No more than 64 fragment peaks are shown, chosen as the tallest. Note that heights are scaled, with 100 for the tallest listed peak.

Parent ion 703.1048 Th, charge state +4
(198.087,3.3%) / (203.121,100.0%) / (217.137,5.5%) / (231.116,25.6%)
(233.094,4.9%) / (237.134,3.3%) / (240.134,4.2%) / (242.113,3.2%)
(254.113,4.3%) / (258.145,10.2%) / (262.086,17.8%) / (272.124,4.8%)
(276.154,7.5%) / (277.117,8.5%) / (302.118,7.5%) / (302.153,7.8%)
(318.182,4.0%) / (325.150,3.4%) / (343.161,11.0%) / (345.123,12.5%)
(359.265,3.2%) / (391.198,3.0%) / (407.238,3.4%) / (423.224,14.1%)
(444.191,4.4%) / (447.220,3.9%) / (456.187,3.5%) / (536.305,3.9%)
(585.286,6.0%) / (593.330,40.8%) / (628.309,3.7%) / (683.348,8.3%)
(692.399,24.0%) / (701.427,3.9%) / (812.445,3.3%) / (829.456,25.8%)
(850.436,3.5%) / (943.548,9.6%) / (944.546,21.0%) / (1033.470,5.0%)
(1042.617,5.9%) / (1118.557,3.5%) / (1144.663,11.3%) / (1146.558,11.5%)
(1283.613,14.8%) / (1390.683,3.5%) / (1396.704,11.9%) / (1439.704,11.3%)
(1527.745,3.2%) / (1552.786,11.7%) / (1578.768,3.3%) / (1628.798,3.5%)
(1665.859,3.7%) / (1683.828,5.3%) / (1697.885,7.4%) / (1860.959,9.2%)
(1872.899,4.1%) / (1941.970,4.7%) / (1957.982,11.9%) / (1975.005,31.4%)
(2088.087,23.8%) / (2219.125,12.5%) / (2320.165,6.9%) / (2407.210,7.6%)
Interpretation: MVATSTMINYINRDEQLHVGLFEK
Confidence: confident
Monoisotopic mass: 2808.3939 Da
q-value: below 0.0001
Source protein: Ribonucleoside-diphosphate reductase subunit beta (nrdB, A0A0B6AAM6)
Fragment matches:
(198.087,3.3%) "none" / (203.121,100.0%) "a2" / (217.137,5.5%) "none" / (231.116,25.6%) "b2"
(233.094,4.9%) "internal TM" / (237.134,3.3%) "internal HV" / (240.134,4.2%) "none" / (242.113,3.2%) "none"
(254.113,4.3%) "none" / (258.145,10.2%) "y2-H2O" / (262.086,17.8%) "none" / (272.124,4.8%) "none"
(276.154,7.5%) "y2" / (277.117,8.5%) "internal FE" / (302.118,7.5%) "none" / (302.153,7.8%) "b3"
(318.182,4.0%) "internal GLF" / (325.150,3.4%) "none" / (343.161,11.0%) "none" / (345.123,12.5%) "none"
(359.265,3.2%) "none" / (391.198,3.0%) "internal INY" / (407.238,3.4%) "internal LHVG" / (423.224,14.1%) "y3"
(444.191,4.4%) "none" / (447.220,3.9%) "internal GLFE" / (456.187,3.5%) "none" / (536.305,3.9%) "y4"
(585.286,6.0%) "none" / (593.330,40.8%) "y5" / (628.309,3.7%) "none" / (683.348,8.3%) "none"
(692.399,24.0%) "y6" / (701.427,3.9%) "none" / (812.445,3.3%) "none" / (829.456,25.8%) "y7"
(850.436,3.5%) "none" / (943.548,9.6%) "none" / (944.546,21.0%) "none" / (1033.470,5.0%) "none"
(1042.617,5.9%) "none" / (1118.557,3.5%) "none" / (1144.663,11.3%) "none" / (1146.558,11.5%) "none"
(1283.613,14.8%) "none" / (1390.683,3.5%) "none" / (1396.704,11.9%) "none" / (1439.704,11.3%) "none"
(1527.745,3.2%) "none" / (1552.786,11.7%) "none" / (1578.768,3.3%) "none" / (1628.798,3.5%) "none"
(1665.859,3.7%) "none" / (1683.828,5.3%) "none" / (1697.885,7.4%) "y14" / (1860.959,9.2%) "y15"
(1872.899,4.1%) "none" / (1941.970,4.7%) "none" / (1957.982,11.9%) "y16-NH3" / (1975.005,31.4%) "y16"
(2088.087,23.8%) "y17" / (2219.125,12.5%) "y18" / (2320.165,6.9%) "y19" / (2407.210,7.6%) "y20"

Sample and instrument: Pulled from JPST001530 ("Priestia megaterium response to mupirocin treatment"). The sample originates from Priestia megaterium NBRC 15308 = ATCC 14581. The study examines the expression of two isoleucyl-tRNA synthetase genes (ileS1, constitutive; ileS2, stress-induced and conferring mupirocin resistance) in Priestia megaterium. Cells were grown under control conditions and with mupirocin, and their proteomes were analysed. Sample conditions: strain: NBRC 15308 (ATCC 14581). For digestion, trypsin was used. Data were collected on Q Exactive.